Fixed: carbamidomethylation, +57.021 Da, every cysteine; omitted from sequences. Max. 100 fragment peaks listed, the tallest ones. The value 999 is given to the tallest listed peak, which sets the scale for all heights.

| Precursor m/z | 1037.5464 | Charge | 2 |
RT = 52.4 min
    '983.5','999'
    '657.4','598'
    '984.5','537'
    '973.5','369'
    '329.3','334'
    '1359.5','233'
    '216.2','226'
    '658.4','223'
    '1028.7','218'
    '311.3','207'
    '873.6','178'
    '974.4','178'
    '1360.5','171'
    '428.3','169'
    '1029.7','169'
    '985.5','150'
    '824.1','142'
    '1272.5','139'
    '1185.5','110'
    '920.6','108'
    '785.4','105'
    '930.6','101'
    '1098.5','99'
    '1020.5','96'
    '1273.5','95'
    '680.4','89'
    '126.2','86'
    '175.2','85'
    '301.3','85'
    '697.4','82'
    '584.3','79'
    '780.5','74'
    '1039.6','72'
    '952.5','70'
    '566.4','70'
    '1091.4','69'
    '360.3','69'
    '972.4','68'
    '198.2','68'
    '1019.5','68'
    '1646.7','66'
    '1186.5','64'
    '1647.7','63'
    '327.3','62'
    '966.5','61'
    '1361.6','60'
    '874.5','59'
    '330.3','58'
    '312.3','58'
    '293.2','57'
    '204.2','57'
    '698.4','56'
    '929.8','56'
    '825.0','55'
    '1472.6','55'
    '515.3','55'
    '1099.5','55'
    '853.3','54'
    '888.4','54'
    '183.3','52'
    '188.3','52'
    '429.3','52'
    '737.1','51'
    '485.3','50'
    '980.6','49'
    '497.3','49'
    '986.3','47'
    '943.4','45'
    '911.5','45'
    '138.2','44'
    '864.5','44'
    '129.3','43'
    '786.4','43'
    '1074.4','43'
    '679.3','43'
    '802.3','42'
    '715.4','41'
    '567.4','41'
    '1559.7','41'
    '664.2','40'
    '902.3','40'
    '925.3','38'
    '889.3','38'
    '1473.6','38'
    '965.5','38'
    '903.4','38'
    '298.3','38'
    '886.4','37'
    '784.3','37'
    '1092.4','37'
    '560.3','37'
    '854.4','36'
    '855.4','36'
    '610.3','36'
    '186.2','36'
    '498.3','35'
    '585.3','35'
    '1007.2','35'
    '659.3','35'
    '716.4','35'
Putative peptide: NTIVSSLSSSDPTKPSLGQR
Est. probability: 0.99
Modifications: none
Formula: C86H148N26O33
Monoisotopic mass: 2073.0702 Da
Mass error: +3.9 ppm
Intensity explained: 64%
Cleavages seen: 16 of 19
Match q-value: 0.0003
Precursor neutral mass: 2073.078 Da
Residues whose order the peaks leave open: T13-K14, S16-L17, G18-Q19
Matched peaks:
mz,ion
983.5,y9
657.4,y6
984.5,y9 iso1
329.3,b3
1359.5,y13
216.2,b2
658.4,y6 iso1
1028.7,p-H2O(2+)
311.3,b3-H2O
873.6,y17(2+)
1360.5,y13 iso1
428.3,b4
824.1,y16(2+)
1272.5,y12 or b13-NH3
1185.5,y11
785.4,y7 or b8-NH3
1098.5,y10
680.4,y13(2+)
175.2,y1
301.3,a3
697.4,b7-H2O
584.3,b6-H2O
780.5,y15(2+)
1091.4,b11
360.3,y3
1646.7,y16
1186.5,y11 iso1
1647.7,y16 iso1
966.5,y9-NH3
1472.6,y14
515.3,b5
1099.5,y10 iso1
429.3,b4 iso1
980.6,y19(2+)
497.3,b5-H2O
1074.4,b11-NH3
802.3,b8
715.4,b7
1559.7,y15
1473.6,y14 iso1
965.5,y9-H2O
886.4,y8
784.3,b8-H2O
1092.4,b11 iso1
560.3,y5

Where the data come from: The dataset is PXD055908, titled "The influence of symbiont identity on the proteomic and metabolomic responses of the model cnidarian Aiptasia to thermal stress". Species sampled: Exaiptasia diaphana. Conditions of this sample: material: host tissue fraction (symbionts removed). The protease used was trypsin. For these measurements the instrument was Orbitrap Fusion Lumos and fragmentation was done by HCD. MS2 resolution: low (0.5 m/z tolerance).